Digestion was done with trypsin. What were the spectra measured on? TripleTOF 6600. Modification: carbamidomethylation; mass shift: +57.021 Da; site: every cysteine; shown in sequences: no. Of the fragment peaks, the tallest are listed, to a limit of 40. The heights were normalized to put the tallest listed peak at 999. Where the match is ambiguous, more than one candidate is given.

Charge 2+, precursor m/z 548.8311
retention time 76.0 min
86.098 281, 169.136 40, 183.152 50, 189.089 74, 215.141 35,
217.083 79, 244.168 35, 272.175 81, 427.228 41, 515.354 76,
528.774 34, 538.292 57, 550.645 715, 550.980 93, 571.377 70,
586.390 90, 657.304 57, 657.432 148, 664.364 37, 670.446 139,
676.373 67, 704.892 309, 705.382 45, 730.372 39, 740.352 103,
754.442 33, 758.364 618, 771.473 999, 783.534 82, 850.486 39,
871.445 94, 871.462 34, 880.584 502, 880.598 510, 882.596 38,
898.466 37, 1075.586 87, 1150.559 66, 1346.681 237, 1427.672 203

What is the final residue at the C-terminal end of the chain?
K, that is, lysine.

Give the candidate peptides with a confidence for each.
SEPLVLTLPK
Assignment confidence: 99%
Lower-ranked matches: none found

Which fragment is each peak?
244.168 (y2), 571.377 (y5), 670.446 (y6), 783.534 (y7), 880.584 (y8), 217.083 (b2), 189.089 (a2), 86.098 (immonium L/I)
Likely interfering peptide: AMRPSNTLNAAIAALK/3 at m/z 547.97, with 515.354 (y5), 586.390 (y6), 657.432 (y7), 758.364 (b7), 771.473 (y8), 871.445 (b8)